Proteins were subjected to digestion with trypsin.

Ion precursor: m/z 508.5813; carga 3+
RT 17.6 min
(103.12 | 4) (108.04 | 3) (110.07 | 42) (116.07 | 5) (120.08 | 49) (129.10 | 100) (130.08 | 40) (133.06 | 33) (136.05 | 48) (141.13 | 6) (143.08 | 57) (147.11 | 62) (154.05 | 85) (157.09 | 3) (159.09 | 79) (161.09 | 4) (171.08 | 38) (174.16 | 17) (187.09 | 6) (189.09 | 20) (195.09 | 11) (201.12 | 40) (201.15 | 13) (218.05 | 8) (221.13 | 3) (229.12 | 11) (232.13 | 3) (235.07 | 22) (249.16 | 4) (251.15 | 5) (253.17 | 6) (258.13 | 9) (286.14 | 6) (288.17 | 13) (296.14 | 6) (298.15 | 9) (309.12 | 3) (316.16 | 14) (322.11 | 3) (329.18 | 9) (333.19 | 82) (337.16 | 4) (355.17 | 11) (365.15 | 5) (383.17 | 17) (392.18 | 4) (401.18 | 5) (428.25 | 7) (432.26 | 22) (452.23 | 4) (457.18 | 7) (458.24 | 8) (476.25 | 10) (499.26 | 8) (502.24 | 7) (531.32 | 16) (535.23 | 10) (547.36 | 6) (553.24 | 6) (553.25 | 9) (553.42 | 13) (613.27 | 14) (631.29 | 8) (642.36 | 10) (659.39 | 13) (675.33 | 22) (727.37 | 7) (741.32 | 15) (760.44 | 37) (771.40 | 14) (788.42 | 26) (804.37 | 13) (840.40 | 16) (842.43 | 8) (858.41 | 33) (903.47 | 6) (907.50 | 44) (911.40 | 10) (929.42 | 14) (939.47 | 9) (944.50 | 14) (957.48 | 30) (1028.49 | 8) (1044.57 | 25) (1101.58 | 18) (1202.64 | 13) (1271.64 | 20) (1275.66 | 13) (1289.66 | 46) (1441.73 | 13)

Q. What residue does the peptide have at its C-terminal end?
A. Lysine, written K.

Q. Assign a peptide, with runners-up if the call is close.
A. SM(ox)STGHFTQVVWK (99%)

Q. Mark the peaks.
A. {"147.11": "y1", "333.19": "y2", "432.26": "y3", "531.32": "y4", "659.39": "y5", "760.44": "y6", "907.50": "y7", "1044.57": "y8", "1101.58": "y9", "1202.64": "y10", "1289.66": "y11", "235.07": "b2", "322.11": "b3", "309.12": "b6²⁺", "129.10": "y1-H2O", "316.16": "y2-NH3", "642.36": "y5-NH3", "1271.64": "y11-H2O", "296.14": "internal-TGH", "329.18": "internal-TQV", "383.17": "internal-STGH", "428.25": "internal-TQVV", "476.25": "internal-FTQV", "110.07": "imm(H)", "120.08": "imm(F)", "159.09": "imm(W)"}

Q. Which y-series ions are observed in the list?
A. y1, y2, y3, y4, y5, y6, y7, y8, y9, y10 and y11.

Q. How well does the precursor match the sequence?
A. Since the calculated m/z is 508.5819, the error works out to -1.2 ppm.